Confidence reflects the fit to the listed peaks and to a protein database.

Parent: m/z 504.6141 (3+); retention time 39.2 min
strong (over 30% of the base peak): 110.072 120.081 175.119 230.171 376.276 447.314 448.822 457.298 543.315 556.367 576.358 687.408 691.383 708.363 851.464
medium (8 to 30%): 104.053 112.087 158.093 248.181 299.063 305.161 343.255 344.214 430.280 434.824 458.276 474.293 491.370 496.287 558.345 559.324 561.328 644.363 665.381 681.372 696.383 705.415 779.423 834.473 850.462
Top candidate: [TMT6plex]-IMSM[Oxidation]IDEAK[TMT6plex]
Conf.: very strong, 99%
Modified residues: a TMT 6/10/11-plex tag on the N-terminus, oxidation on M4 and a TMT 6/10/11-plex tag on K9
Backbone bonds with an ion: 8 of 8
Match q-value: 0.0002
Source protein: Apolipoprotein A-I (Apoa1, P04639)
Residues: 246-254
Taxon: Rattus norvegicus
Identified fragments: 104.053: imm M, 230.171: cleaved tag, 343.255: b1, 376.276: y1, 447.314: y2, 474.293: b2, 543.315: b3-H2O, 558.345: y3-H2O, 559.324: y3-NH3, 561.328: b3, 576.358: y3, 644.363: b4-CH4SO, 691.383: y4, 708.363: b4

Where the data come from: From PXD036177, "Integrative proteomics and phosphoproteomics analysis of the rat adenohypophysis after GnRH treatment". Sample from Rattus norvegicus. The protease used was trypsin. The mass spectrometer used was Q Exactive HF, with HCD as the fragmentation method.